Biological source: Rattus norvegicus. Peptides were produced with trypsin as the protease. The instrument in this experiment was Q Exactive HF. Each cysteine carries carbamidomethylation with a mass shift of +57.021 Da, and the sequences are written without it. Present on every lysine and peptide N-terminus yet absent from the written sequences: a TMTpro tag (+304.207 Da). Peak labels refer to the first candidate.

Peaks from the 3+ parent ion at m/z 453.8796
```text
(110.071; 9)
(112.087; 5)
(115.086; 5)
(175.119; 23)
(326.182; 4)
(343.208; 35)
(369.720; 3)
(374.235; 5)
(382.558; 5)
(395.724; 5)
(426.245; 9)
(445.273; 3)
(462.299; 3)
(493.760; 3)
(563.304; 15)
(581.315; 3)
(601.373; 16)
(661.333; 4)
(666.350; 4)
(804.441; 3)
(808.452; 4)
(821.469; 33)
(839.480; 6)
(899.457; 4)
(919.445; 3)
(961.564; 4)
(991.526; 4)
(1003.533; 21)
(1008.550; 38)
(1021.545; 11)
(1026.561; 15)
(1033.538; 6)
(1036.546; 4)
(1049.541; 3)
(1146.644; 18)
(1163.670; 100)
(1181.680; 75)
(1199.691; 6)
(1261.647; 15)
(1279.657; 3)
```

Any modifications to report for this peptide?
Yes. Present: phosphorylation on S1 and phosphorylation on T5.

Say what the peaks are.
y1 (175.12); y3 (343.21); y3-NH3 (326.18); y4-H3PO4 (426.25); y5-H3PO4 (563.30); y7-H3PO4²⁺ (395.72); b2-H3PO4 (445.27); b3-H3PO4 (601.37); b4-H3PO4²⁺ (369.72); b5-H3PO4 (919.45); imm H (110.07); imm R-NH3 (112.09)

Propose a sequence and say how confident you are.
S[Phospho]ARHT[Phospho]PAR
Probability: 99%
Next best: none close

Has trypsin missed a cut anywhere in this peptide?
The peptide has 1, after R3.

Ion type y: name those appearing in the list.
y1 and y3.

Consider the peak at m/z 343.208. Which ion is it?
The peak at m/z 343.208 belongs to y3, i.e. the last 3 residues (PAR), charge 1+.